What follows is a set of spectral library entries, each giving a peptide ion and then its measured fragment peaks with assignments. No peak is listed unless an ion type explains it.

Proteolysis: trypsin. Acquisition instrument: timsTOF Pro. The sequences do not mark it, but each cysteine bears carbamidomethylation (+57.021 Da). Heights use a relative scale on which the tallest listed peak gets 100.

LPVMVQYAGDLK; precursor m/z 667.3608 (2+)
260.20; 15 <y2+>
359.17; 7 <internal MVQ>
375.22; 10 <y3+>
441.25; 14 <b4+>
503.28; 23 <y5+>
777.38; 26 <y7-NH3+>
794.40; 59 <y7+>
893.47; 69 <y8+>
1024.51; 100 <y9+>
1074.51; 7 <b10+>
1123.58; 29 <y10+>
1220.63; 67 <y11+>
1333.71; 78 <prec+>
Probability: 99%